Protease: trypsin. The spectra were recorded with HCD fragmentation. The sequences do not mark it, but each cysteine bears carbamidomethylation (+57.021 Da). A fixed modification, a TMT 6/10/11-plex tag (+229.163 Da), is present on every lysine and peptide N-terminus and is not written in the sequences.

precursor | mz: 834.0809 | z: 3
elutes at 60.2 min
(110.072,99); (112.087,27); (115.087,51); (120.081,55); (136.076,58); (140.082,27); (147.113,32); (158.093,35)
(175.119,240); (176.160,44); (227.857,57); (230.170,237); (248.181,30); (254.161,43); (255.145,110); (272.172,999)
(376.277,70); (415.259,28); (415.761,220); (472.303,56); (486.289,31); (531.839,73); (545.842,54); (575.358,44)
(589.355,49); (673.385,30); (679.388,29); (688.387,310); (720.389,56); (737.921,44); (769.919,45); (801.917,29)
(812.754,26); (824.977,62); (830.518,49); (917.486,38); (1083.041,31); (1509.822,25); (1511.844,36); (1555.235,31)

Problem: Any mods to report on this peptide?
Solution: Yes, it is modified: oxidation on M7.

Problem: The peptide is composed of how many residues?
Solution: The peptide has 17 residues.

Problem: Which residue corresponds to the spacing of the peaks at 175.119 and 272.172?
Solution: The spacing comes out at 97.053. That corresponds to proline (P), residue mass 97.053.

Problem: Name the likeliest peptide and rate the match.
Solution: QKDIFSM[Oxidation]DVTEEESDPR (0.99)

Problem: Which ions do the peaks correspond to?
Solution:
272.172,y2
175.119,y1
230.170,tag ion
415.761,b3++
255.145,y2-NH3
720.389,b8++
472.303,b4++
120.081,imm F
545.842,b5++
589.355,b6++
830.518,b3
769.919,b9++
254.161,y2-H2O
158.093,y1-NH3
112.087,imm R-NH3
812.754,precursor-CH4SO+++

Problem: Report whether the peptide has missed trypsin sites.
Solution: 1 (after K2).